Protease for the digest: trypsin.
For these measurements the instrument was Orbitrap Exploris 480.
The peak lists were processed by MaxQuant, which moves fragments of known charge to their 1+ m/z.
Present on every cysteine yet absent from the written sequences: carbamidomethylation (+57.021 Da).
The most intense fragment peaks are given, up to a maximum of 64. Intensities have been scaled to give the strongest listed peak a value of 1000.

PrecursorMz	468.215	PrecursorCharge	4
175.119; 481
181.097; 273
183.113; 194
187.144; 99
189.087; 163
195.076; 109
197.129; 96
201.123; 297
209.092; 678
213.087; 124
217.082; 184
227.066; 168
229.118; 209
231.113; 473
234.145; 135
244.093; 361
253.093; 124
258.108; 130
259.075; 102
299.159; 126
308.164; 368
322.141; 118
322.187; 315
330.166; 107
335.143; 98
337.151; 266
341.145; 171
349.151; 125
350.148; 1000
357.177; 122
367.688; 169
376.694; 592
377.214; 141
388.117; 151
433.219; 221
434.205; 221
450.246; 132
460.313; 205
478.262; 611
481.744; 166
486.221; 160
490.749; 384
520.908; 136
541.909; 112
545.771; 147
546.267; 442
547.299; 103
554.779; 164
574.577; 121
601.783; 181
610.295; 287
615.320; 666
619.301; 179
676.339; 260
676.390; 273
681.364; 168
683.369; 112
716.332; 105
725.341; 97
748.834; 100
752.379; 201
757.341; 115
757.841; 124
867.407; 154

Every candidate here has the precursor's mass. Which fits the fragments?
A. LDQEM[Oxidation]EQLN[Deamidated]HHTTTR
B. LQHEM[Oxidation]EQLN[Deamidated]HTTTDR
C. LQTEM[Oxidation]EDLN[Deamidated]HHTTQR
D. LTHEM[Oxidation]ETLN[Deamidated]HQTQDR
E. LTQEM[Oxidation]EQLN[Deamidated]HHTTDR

The answer is A.

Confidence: near certain, 99%
Labelled peaks: 175.119: y1, 377.214: y3, 478.262: y4, 615.320: y5, 308.164: y5^2, 752.379: y6, 376.694: y6^2, 867.407: y7, 434.205: y7^2, 490.749: y8^2, 554.779: y9^2, 619.301: y10^2, 757.341: y12^2, 229.118: b2, 357.177: b3, 486.221: b4, 299.159: y5-H2O^2, 367.688: y6-H2O^2, 481.744: y8-H2O^2, 545.771: y9-H2O^2, 546.267: y9-NH3^2, 610.295: y10-H2O^2, 725.341: y12-CH4SO^2, 201.123: a2, 244.093: int(DQ), 253.093: int(N[Deamidated]H), 258.108: int(QE), 757.841: y12^2 iso1